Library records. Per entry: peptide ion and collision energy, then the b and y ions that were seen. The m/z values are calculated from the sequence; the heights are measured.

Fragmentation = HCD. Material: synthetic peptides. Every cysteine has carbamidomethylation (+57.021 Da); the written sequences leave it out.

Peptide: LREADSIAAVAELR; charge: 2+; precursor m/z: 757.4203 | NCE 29
> mass_to_charge:585.2991, height:100, annotation:b5
> mass_to_charge:929.5414, height:94, annotation:y9
> mass_to_charge:288.2030, height:76, annotation:y2
> mass_to_charge:1226.6376, height:66, annotation:b12
> mass_to_charge:175.1190, height:41, annotation:y1
> mass_to_charge:1244.6481, height:37, annotation:y12
> mass_to_charge:729.4254, height:22, annotation:y7
> mass_to_charge:927.4894, height:19, annotation:b9
> mass_to_charge:1026.5579, height:17, annotation:b10
> mass_to_charge:1044.5684, height:17, annotation:y10
> mass_to_charge:488.2827, height:16, annotation:y4
> mass_to_charge:1339.7216, height:15, annotation:b13
> mass_to_charge:1115.6055, height:15, annotation:y11
> mass_to_charge:658.3882, height:15, annotation:y6
> mass_to_charge:842.5094, height:13, annotation:y8
> mass_to_charge:270.1924, height:12, annotation:b2
> mass_to_charge:464.2484, height:12, annotation:b9 2+
> mass_to_charge:856.4523, height:10, annotation:b8
> mass_to_charge:587.3511, height:10, annotation:y5
> mass_to_charge:672.3311, height:6, annotation:b6
> mass_to_charge:1097.5950, height:6, annotation:b11
> mass_to_charge:785.4152, height:4, annotation:b7
> mass_to_charge:399.2350, height:4, annotation:b3

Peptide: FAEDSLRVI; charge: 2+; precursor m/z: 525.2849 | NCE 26
> mass_to_charge:831.4570, height:100, annotation:y7
> mass_to_charge:219.1128, height:50, annotation:b2
> mass_to_charge:702.4145, height:42, annotation:y6
> mass_to_charge:902.4942, height:37, annotation:y8
> mass_to_charge:587.3875, height:20, annotation:y5
> mass_to_charge:348.1554, height:9, annotation:b3
> mass_to_charge:819.3995, height:9, annotation:b7
> mass_to_charge:387.2714, height:8, annotation:y3
> mass_to_charge:500.3555, height:8, annotation:y4
> mass_to_charge:410.2034, height:7, annotation:b7 2+
> mass_to_charge:459.7376, height:6, annotation:b8 2+
> mass_to_charge:918.4680, height:5, annotation:b8
> mass_to_charge:231.1703, height:5, annotation:y2
> mass_to_charge:132.1019, height:5, annotation:y1
> mass_to_charge:463.1823, height:5, annotation:b4
> mass_to_charge:416.2322, height:3, annotation:y7 2+
> mass_to_charge:451.7507, height:2, annotation:y8 2+
> mass_to_charge:550.2144, height:1, annotation:b5
> mass_to_charge:294.1974, height:1, annotation:y5 2+
> mass_to_charge:663.2985, height:1, annotation:b6

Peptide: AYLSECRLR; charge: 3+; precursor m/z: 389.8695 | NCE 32
> mass_to_charge:467.2504, height:100, annotation:y7 2+
> mass_to_charge:410.7083, height:39, annotation:y6 2+
> mass_to_charge:548.7820, height:21, annotation:y8 2+
> mass_to_charge:302.6710, height:20, annotation:y4 2+
> mass_to_charge:175.1190, height:12, annotation:y1
> mass_to_charge:235.1077, height:7, annotation:b2
> mass_to_charge:288.2030, height:4, annotation:y2
> mass_to_charge:367.1923, height:4, annotation:y5 2+
> mass_to_charge:820.4094, height:2, annotation:y6
> mass_to_charge:604.3348, height:1, annotation:y4
> mass_to_charge:733.3774, height:1, annotation:y5
> mass_to_charge:222.6557, height:1, annotation:y3 2+
> mass_to_charge:444.3041, height:1, annotation:y3
> mass_to_charge:435.2238, height:1, annotation:b4
> mass_to_charge:348.1918, height:1, annotation:b3
> mass_to_charge:933.4935, height:1, annotation:y7

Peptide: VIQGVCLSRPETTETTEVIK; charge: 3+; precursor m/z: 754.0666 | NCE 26
> mass_to_charge:960.4908, height:100, annotation:y17 2+
> mass_to_charge:1024.5200, height:87, annotation:y18 2+
> mass_to_charge:882.4459, height:69, annotation:y15 2+
> mass_to_charge:745.8885, height:28, annotation:y13 2+
> mass_to_charge:213.1598, height:24, annotation:b2
> mass_to_charge:802.4305, height:16, annotation:y14 2+
> mass_to_charge:721.3770, height:15, annotation:b13 2+
> mass_to_charge:931.9800, height:14, annotation:y16 2+
> mass_to_charge:341.2183, height:14, annotation:b3
> mass_to_charge:702.3724, height:12, annotation:y12 2+
> mass_to_charge:398.2398, height:10, annotation:b4
> mass_to_charge:147.1128, height:10, annotation:y1
> mass_to_charge:1247.6366, height:7, annotation:y11
> mass_to_charge:260.1969, height:6, annotation:y2
> mass_to_charge:497.3082, height:6, annotation:b5
> mass_to_charge:359.2653, height:5, annotation:y3
> mass_to_charge:1081.0621, height:5, annotation:y19 2+
> mass_to_charge:951.4673, height:2, annotation:b17 2+
> mass_to_charge:690.4033, height:2, annotation:y6
> mass_to_charge:819.4458, height:2, annotation:y7
> mass_to_charge:624.3219, height:2, annotation:y11 2+
> mass_to_charge:507.2817, height:2, annotation:b9 2+

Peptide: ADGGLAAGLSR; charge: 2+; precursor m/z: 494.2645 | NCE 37
> mass_to_charge:574.3307, height:100, annotation:y6
> mass_to_charge:503.2936, height:55, annotation:y5
> mass_to_charge:432.2565, height:30, annotation:y4
> mass_to_charge:801.4577, height:25, annotation:y9
> mass_to_charge:744.4363, height:19, annotation:y8
> mass_to_charge:687.4148, height:16, annotation:y7
> mass_to_charge:175.1190, height:15, annotation:y1
> mass_to_charge:187.0713, height:11, annotation:b2
> mass_to_charge:916.4847, height:8, annotation:y10
> mass_to_charge:262.1510, height:7, annotation:y2
> mass_to_charge:414.1983, height:4, annotation:b5
> mass_to_charge:301.1143, height:4, annotation:b4
> mass_to_charge:375.2350, height:3, annotation:y3
> mass_to_charge:244.0928, height:3, annotation:b3

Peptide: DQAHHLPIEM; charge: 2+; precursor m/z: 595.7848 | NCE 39
> mass_to_charge:702.3318, height:100, annotation:b6
> mass_to_charge:589.2477, height:84, annotation:b5
> mass_to_charge:452.1888, height:35, annotation:b4
> mass_to_charge:150.0583, height:35, annotation:y1
> mass_to_charge:400.1959, height:26, annotation:b7 2+
> mass_to_charge:351.6695, height:20, annotation:b6 2+
> mass_to_charge:244.0928, height:14, annotation:b2
> mass_to_charge:370.1940, height:9, annotation:y6 2+
> mass_to_charge:489.2377, height:8, annotation:y4
> mass_to_charge:799.3846, height:6, annotation:b7
> mass_to_charge:295.1275, height:5, annotation:b5 2+
> mass_to_charge:912.4686, height:5, annotation:b8
> mass_to_charge:392.1850, height:4, annotation:y3
> mass_to_charge:279.1009, height:4, annotation:y2
> mass_to_charge:456.7379, height:3, annotation:b8 2+
> mass_to_charge:315.1299, height:3, annotation:b3
> mass_to_charge:521.2593, height:2, annotation:b9 2+
> mass_to_charge:602.3218, height:1, annotation:y5
> mass_to_charge:739.3807, height:1, annotation:y6
> mass_to_charge:1041.5112, height:1, annotation:b9

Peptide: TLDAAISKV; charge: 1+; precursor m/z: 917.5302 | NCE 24
> mass_to_charge:585.3243, height:100, annotation:b6
> mass_to_charge:472.2402, height:98, annotation:b5
> mass_to_charge:672.3563, height:59, annotation:b7
> mass_to_charge:800.4512, height:52, annotation:b8
> mass_to_charge:588.3715, height:50, annotation:y6
> mass_to_charge:333.2133, height:41, annotation:y3
> mass_to_charge:446.2973, height:35, annotation:y4
> mass_to_charge:703.3985, height:23, annotation:y7
> mass_to_charge:517.3344, height:15, annotation:y5

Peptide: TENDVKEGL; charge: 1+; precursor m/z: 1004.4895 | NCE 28
> mass_to_charge:446.2609, height:100, annotation:y4
> mass_to_charge:816.3734, height:96, annotation:b7
> mass_to_charge:460.1674, height:70, annotation:b4
> mass_to_charge:559.2358, height:34, annotation:b5
> mass_to_charge:545.3293, height:30, annotation:y5
> mass_to_charge:873.3948, height:24, annotation:b8
> mass_to_charge:774.3992, height:18, annotation:y7
> mass_to_charge:660.3563, height:12, annotation:y6
> mass_to_charge:687.3308, height:12, annotation:b6
> mass_to_charge:231.0975, height:10, annotation:b2

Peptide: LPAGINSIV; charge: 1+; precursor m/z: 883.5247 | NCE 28
> mass_to_charge:339.2027, height:100, annotation:b4
> mass_to_charge:653.3617, height:85, annotation:b7
> mass_to_charge:452.2867, height:81, annotation:b5
> mass_to_charge:766.4457, height:73, annotation:b8
> mass_to_charge:566.3297, height:61, annotation:b6
> mass_to_charge:770.4407, height:51, annotation:y8
> mass_to_charge:211.1441, height:14, annotation:b2
> mass_to_charge:282.1812, height:8, annotation:b3
> mass_to_charge:673.3879, height:4, annotation:y7
> mass_to_charge:231.1703, height:4, annotation:y2
> mass_to_charge:432.2453, height:3, annotation:y4
> mass_to_charge:602.3508, height:2, annotation:y6
> mass_to_charge:545.3293, height:2, annotation:y5
> mass_to_charge:318.2024, height:1, annotation:y3

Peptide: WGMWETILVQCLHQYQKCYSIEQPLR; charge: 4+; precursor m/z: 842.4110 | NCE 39
> mass_to_charge:842.4730, height:100, annotation:y7
> mass_to_charge:244.1080, height:80, annotation:b2
> mass_to_charge:175.1190, height:65, annotation:y1
> mass_to_charge:1005.5364, height:31, annotation:y8
> mass_to_charge:513.3143, height:30, annotation:y4
> mass_to_charge:385.2558, height:30, annotation:y3
> mass_to_charge:642.3569, height:27, annotation:y5
> mass_to_charge:1165.5670, height:25, annotation:y9
> mass_to_charge:375.1485, height:24, annotation:b3
> mass_to_charge:1293.6620, height:13, annotation:y10
> mass_to_charge:1421.7206, height:11, annotation:y11
> mass_to_charge:1584.7839, height:11, annotation:y12
> mass_to_charge:257.1608, height:6, annotation:y4 2+

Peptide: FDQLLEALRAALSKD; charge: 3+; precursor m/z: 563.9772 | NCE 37
> mass_to_charge:263.1026, height:100, annotation:b2
> mass_to_charge:593.8431, height:100, annotation:y11 2+
> mass_to_charge:1073.5950, height:97, annotation:y10
> mass_to_charge:391.1612, height:95, annotation:b3
> mass_to_charge:262.1397, height:95, annotation:y2
> mass_to_charge:349.1718, height:76, annotation:y3
> mass_to_charge:537.3011, height:75, annotation:y10 2+
> mass_to_charge:1186.6790, height:69, annotation:y11
> mass_to_charge:944.5524, height:59, annotation:y9
> mass_to_charge:650.3852, height:47, annotation:y12 2+
> mass_to_charge:472.7798, height:35, annotation:y9 2+
> mass_to_charge:873.5153, height:26, annotation:y8
> mass_to_charge:760.4312, height:24, annotation:y7
> mass_to_charge:462.2558, height:22, annotation:y4
> mass_to_charge:1299.7631, height:17, annotation:y12
> mass_to_charge:771.9279, height:16, annotation:y14 2+
> mass_to_charge:504.2453, height:14, annotation:b4
> mass_to_charge:714.4145, height:14, annotation:y13 2+
> mass_to_charge:134.0448, height:14, annotation:y1
> mass_to_charge:604.3301, height:9, annotation:y6
> mass_to_charge:533.2930, height:8, annotation:y5
> mass_to_charge:437.2613, height:7, annotation:y8 2+
> mass_to_charge:380.7192, height:6, annotation:y7 2+
> mass_to_charge:175.0895, height:6, annotation:y3 2+

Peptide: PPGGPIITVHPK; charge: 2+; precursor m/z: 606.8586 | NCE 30
> mass_to_charge:244.1656, height:100, annotation:y2
> mass_to_charge:969.5516, height:75, annotation:b10
> mass_to_charge:558.3322, height:74, annotation:y11 2+
> mass_to_charge:832.4927, height:24, annotation:b9
> mass_to_charge:485.2794, height:18, annotation:b10 2+
> mass_to_charge:1115.6571, height:13, annotation:y11
> mass_to_charge:1018.6044, height:12, annotation:y10
> mass_to_charge:381.2245, height:10, annotation:y3
> mass_to_charge:581.3406, height:9, annotation:y5
> mass_to_charge:147.1128, height:9, annotation:y1
> mass_to_charge:632.3766, height:8, annotation:b7
> mass_to_charge:694.4246, height:8, annotation:y6
> mass_to_charge:309.1557, height:6, annotation:b4
> mass_to_charge:733.4243, height:6, annotation:b8
> mass_to_charge:904.5615, height:6, annotation:y8
> mass_to_charge:519.2925, height:4, annotation:b6
> mass_to_charge:481.2951, height:4, annotation:y9 2+
> mass_to_charge:961.5829, height:3, annotation:y9
> mass_to_charge:452.7844, height:3, annotation:y8 2+
> mass_to_charge:195.1128, height:2, annotation:b2
> mass_to_charge:533.8058, height:1, annotation:b11 2+
> mass_to_charge:252.1343, height:1, annotation:b3
> mass_to_charge:509.8058, height:1, annotation:y10 2+
> mass_to_charge:480.2929, height:1, annotation:y4

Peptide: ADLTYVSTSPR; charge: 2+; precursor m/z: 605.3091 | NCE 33
> mass_to_charge:547.2834, height:100, annotation:y5
> mass_to_charge:646.3519, height:88, annotation:y6
> mass_to_charge:809.4152, height:72, annotation:y7
> mass_to_charge:910.4629, height:44, annotation:y8
> mass_to_charge:300.1554, height:24, annotation:b3
> mass_to_charge:401.2031, height:23, annotation:b4
> mass_to_charge:187.0713, height:19, annotation:b2
> mass_to_charge:460.2514, height:18, annotation:y4
> mass_to_charge:272.1717, height:14, annotation:y2
> mass_to_charge:359.2037, height:14, annotation:y3
> mass_to_charge:175.1190, height:5, annotation:y1
> mass_to_charge:1023.5469, height:5, annotation:y9
> mass_to_charge:564.2664, height:4, annotation:b5
> mass_to_charge:1138.5739, height:1, annotation:y10
> mass_to_charge:663.3348, height:1, annotation:b6
> mass_to_charge:323.6796, height:1, annotation:y6 2+
> mass_to_charge:455.7351, height:1, annotation:y8 2+